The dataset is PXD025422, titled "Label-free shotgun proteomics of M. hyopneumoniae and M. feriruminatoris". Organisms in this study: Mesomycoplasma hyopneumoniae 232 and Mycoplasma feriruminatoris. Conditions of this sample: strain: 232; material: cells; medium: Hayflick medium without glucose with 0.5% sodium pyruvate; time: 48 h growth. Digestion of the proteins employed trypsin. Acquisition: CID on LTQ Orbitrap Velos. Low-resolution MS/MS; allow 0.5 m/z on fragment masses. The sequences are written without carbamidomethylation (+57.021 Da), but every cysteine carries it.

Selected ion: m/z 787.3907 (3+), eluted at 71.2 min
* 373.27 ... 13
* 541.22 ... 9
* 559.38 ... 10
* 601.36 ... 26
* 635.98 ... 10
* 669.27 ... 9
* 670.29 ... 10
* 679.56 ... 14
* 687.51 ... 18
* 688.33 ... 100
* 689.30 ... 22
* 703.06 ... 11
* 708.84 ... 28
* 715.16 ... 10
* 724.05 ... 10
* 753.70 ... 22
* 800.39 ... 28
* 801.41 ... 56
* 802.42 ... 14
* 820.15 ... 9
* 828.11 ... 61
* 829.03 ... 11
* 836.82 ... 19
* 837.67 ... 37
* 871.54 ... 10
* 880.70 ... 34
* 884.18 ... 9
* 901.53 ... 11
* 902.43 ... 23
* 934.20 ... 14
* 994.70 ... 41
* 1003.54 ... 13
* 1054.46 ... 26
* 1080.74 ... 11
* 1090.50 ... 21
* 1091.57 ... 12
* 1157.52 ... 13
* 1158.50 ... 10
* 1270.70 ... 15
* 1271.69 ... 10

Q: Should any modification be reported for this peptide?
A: No.

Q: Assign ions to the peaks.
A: y3+ 373.27, b5-H2O+ 541.22, b5+ 559.38, y5+ 601.36, b11++ 635.98, b6-H2O+ 669.27, b12++ 679.56, y6+ 688.33, y6+ isotope 689.30, y13++ 724.05, b7+ 800.39, y7+ 801.41, y7+ isotope 802.42, b15-H2O++ 828.11, y15++ 837.67, b16-H2O++ 871.54, b16++ 880.70, y16++ 901.53, y8+ 902.43, b18++ 994.70, y9+ 1003.54, y19++ 1080.74, y10+ 1090.50, y10+ isotope 1091.57, b10+ 1157.52, b10+ isotope 1158.50, b11+ 1270.70, b11+ isotope 1271.69

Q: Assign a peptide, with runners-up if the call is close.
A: SLQETQINQDISTTISNNPEK, probability 99%

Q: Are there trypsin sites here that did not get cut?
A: Missed sites: 0.

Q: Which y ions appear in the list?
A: y3, y5, y6, y7, y8, y9, y10, y13, y15, y16 and y19.

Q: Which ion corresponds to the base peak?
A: m/z 688.33: y6+, the last 6 residues (SNNPEK), charge 1+.